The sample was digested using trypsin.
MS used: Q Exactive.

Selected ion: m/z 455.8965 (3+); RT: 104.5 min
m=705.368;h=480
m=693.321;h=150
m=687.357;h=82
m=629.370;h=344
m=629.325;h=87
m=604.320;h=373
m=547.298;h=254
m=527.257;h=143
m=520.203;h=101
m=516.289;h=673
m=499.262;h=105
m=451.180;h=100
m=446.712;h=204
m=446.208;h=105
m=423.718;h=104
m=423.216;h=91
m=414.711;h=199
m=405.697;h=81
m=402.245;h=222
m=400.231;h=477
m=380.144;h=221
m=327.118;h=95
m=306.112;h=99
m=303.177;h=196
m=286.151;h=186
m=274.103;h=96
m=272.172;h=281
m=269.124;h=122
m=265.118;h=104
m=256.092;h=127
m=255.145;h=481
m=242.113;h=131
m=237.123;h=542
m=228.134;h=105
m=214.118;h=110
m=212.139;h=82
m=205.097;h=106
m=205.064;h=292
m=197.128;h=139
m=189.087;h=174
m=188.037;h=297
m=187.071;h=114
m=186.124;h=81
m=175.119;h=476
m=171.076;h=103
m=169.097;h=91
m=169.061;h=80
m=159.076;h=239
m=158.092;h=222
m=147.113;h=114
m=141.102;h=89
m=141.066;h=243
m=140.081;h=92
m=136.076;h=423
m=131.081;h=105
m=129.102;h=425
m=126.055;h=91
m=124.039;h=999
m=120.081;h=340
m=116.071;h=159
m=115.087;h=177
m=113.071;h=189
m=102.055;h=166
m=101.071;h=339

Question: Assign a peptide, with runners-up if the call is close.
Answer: TYDASAQLNVQR, confident

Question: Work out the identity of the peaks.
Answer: 101.071 -> immonium Q, 136.076 -> immonium Y, 158.092 -> y1-NH3, 175.119 -> y1, 237.123 -> a2, 256.092 -> int(DAS-H2O), 265.118 -> b2, 274.103 -> int(DAS), 286.151 -> y2-NH3, 303.177 -> y2, 380.144 -> b3, 402.245 -> y3, 451.180 -> b4, 499.262 -> y4-NH3, 516.289 -> y4, 520.203 -> b5-H2O, 629.370 -> y5
Probably mixed in: GM(+15.99)TGFGAPR/2 at m/z 455.22, with 205.064 -> b2, 272.172 -> y2, 306.112 -> b3, 400.231 -> y4, 547.298 -> y5, 604.320 -> y6, 705.368 -> y7